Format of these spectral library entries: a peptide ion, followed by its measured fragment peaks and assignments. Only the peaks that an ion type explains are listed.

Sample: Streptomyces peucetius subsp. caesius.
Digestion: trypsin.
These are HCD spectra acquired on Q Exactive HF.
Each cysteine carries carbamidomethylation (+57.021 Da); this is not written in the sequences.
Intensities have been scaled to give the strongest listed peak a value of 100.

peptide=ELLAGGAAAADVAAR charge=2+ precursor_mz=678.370
101.072, 7 "int(AG-CO)" | 102.056, 6 "a1" | 129.066, 5 "int(AG)" | 157.134, 11 "int(LA-CO)" | 158.093, 5 "y1-NH3" |
159.077, 6 "int(AD-CO)" | 175.119, 22 "y1" | 185.129, 11 "int(LA)" | 186.088, 9 "int(AGG)" | 187.072, 5 "int(AD)" |
215.139, 82 "a2" | 225.124, 16 "b2-H2O" | 229.129, 9 "y2-NH3" | 243.134, 84 "b2" | 246.156, 4 "y2" |
257.125, 10 "int(AGGA)" | 258.109, 5 "int(AAD)" | 300.164, 7 "y3-NH3" | 317.194, 8 "y3" | 338.208, 25 "b3-H2O" |
356.219, 19 "b3" | 409.243, 4 "b4-H2O" | 416.262, 43 "y4" | 523.289, 5 "b6-H2O" | 531.287, 15 "y5" |
602.324, 21 "y6" | 673.364, 38 "y7" | 744.401, 43 "y8" | 815.443, 20 "y9" | 872.458, 30 "y10" |
929.480, 100 "y11" | 1000.519, 71 "y12" | 1113.607, 15 "y13"
Posterior probability: 99%